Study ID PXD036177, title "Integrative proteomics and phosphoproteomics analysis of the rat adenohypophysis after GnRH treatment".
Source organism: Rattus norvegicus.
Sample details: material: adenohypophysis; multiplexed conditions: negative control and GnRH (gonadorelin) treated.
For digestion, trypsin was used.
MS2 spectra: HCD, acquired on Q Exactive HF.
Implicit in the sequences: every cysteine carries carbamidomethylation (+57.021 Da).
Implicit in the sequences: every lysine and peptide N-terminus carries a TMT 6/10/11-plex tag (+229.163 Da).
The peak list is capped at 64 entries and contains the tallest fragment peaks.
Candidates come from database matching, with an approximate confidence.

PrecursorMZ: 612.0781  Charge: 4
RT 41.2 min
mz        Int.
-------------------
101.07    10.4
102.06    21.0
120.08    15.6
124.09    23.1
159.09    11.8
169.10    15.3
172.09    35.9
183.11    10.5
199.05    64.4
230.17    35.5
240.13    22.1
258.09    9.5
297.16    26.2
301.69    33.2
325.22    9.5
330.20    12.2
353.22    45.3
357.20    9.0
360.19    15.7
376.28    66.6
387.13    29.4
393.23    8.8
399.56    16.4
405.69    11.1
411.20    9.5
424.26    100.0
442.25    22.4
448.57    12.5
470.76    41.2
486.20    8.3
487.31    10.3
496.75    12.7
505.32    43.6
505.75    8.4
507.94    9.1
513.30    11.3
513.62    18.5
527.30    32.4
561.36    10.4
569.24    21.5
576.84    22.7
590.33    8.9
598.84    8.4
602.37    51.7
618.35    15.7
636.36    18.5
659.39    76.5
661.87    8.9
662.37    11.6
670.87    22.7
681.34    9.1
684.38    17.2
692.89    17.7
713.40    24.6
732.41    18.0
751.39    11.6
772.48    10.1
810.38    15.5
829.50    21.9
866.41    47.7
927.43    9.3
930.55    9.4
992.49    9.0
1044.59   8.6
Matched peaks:
ion	m/z
y6	713.40
y6^2	357.20
b6^2	598.84
b6^3	399.56
b7^3	448.57
y4-18	527.30
b6-17^2	590.33
immonium Q	101.07
immonium E	102.06
immonium F	120.08
cleaved tag	230.17
Best hit: HEDLKDM[Oxidation]LEFPAQELR (60%)
Measured neutral mass: 2444.283 Da